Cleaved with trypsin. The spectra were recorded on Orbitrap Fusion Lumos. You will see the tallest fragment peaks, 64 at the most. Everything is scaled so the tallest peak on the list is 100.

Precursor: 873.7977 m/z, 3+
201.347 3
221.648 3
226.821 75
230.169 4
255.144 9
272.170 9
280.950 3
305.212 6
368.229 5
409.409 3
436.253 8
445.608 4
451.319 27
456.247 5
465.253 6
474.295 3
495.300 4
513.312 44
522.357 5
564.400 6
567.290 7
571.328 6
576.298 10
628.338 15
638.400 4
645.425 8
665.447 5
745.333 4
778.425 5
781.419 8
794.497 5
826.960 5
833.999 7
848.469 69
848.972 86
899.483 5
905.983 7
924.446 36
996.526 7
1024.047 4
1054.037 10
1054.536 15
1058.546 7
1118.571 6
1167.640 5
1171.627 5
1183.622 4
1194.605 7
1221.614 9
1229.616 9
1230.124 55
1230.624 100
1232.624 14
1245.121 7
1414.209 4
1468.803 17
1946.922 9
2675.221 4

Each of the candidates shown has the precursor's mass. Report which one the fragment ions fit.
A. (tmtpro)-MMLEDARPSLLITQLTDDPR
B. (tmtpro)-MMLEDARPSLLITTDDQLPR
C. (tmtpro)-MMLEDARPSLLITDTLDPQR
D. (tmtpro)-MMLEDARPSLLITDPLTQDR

Choice B, (tmtpro)-MMLEDARPSLLITTDDQLPR.

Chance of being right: 0.99
Annotated peaks: 255.144 (y2-NH3); 272.170 (y2); 305.212 (tag ion); 368.229 (y3-NH3); 436.253 (b1); 495.300 (y4-H2O); 513.312 (y4); 567.290 (b2); 576.298 (b7++); 628.338 (y5); 781.419 (b11++); 848.469 (y15++); 848.972 (y15++ 13C); 905.983 (y16++); 924.446 (b5); 996.526 (b15++); 1054.037 (b16++); 1054.536 (b16++ 13C); 1058.546 (y9); 1171.627 (y10); 1230.624 (b8-H2O); 1468.803 (y13)